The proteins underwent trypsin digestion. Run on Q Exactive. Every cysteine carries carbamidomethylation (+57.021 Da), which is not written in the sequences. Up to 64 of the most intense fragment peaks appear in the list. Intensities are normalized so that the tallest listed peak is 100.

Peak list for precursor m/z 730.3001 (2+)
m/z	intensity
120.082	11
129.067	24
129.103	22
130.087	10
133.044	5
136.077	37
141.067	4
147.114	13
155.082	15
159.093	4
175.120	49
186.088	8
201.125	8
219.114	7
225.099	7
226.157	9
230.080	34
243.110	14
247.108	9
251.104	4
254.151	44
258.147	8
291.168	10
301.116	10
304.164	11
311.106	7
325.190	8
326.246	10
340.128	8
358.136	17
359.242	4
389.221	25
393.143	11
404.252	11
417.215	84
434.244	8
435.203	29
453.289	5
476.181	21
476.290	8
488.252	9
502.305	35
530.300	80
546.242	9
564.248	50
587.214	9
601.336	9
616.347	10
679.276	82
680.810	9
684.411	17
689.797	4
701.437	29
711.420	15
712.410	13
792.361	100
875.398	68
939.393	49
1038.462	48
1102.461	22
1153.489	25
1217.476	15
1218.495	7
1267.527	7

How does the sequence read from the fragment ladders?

The precursor ion at m/z 730.3001 carries charge 2+, so its neutral mass is 1458.586 Da.

From a start of water plus a proton (19.018), the y ions read from the C-terminal end:
y1 175.120: +156.102 = R
y2 304.164: +129.044 = E
y3 435.203: +131.039 = M
y4 564.248: +129.045 = E
y5 679.276: +115.028 = D
y6 792.361: +113.085 = L/I
y7 939.393: +147.032 = M(+15.99)
y8 1102.461: +163.068 = Y
y9 1217.476: +115.015 = D
From the end of the y ladder to the whole peptide (MH+): 242.12 = possibly E + L/I, or N + Q (order not shown)

b series | from N-terminus | start H+ (1.007):
b ion 129.067: +128.060 = possibly Q, or A + G (order not shown)
b ion 243.110: +114.043 = N
b ion 358.136: +115.026 = D

These singly charged ions give only part of the sequence: <gap 128.060>NDYM[Oxidation]LDEMER. Each L may be isoleucine.

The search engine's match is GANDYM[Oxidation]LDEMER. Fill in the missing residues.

- GA: calculated 128.059, observed 128.060
Whole peptide: calculated 1458.576 Da, measured 1458.586.

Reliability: 99%
Fragment ions: {"y1": 175.120, "y2": 304.164, "y3": 435.203, "y4": 564.248, "y5": 679.276, "y6": 792.361, "y7": 939.393, "y8": 1102.461, "y9": 1217.476, "b2": 129.067, "b3": 243.110, "b4": 358.136, "y4-18": 546.242, "y7-64": 875.398, "y8-64": 1038.462, "y9-64": 1153.489, "y10-64": 1267.527, "b3-18": 225.099, "b4-18": 340.128, "AND internal": 301.116, "NDY internal": 393.143, "imm Y": 136.077}